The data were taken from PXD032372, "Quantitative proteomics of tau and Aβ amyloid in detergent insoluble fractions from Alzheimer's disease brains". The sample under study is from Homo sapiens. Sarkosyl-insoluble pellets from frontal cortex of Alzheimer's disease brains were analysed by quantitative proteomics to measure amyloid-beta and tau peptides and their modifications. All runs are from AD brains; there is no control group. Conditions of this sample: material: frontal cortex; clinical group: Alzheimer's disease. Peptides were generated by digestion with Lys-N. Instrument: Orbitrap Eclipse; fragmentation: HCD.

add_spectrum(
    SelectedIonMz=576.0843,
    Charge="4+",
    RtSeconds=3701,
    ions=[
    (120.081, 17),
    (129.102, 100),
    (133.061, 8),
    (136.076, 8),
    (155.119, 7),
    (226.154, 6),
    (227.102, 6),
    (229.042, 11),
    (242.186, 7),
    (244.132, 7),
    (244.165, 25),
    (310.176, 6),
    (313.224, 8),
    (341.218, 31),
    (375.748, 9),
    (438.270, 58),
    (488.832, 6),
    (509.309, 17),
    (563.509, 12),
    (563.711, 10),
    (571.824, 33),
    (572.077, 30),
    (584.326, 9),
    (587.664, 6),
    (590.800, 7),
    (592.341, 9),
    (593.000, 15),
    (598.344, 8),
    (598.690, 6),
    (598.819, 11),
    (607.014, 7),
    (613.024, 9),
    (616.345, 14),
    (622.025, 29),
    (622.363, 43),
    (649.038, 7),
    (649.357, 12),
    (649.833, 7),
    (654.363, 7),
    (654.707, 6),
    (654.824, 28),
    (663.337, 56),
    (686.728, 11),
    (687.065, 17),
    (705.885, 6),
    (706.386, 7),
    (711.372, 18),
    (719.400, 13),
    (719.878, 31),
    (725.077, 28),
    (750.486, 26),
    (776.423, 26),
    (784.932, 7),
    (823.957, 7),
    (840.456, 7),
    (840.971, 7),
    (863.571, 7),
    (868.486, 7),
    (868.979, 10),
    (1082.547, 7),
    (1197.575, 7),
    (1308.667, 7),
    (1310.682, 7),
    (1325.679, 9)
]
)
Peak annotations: 244.165: y2, 341.218: y3, 438.270: y4, 509.309: y5, 750.486: y7, 375.748: y7^2+, 863.571: y8, 488.832: y9^2+, 649.038: y17^3+, 725.077: y19^3+, 244.132: b2, 598.819: b10^2+, 1325.679: b11, 663.337: b11^2+, 719.878: b12^2+, 776.423: b13^2+, 598.344: b15^3+, 622.025: b16^3+, 654.363: b17^3+, 686.728: b18^3+, 129.102: y1-H2O, 226.154: y2-H2O, 227.102: b2-NH3, 654.824: b11-NH3^2+, 711.372: b12-NH3^2+, 571.824: p-NH3^4+, 242.186: int IK, 313.224: int KLA, 572.077: p-NH3^4+ M+1, 622.363: b16^3+ M+1, 687.065: b18^3+ M+1
Interpretation: KDIIRQPSEEEIIKLAPPPK
Confidence: confident
Alternative assignments: nothing close
Mods: none | Elemental formula: C104H177N27O31 | Calculated mass: 2300.3104 Da | Precursor mass error: -1.0 ppm | Bonds covered: 11 of 19 | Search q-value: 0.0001 | Protein: Astrocytic phosphoprotein PEA-15 (PEA15, Q15121) | Residues: 109-128 | Species: Homo sapiens | Neutral mass: 2300.308 Da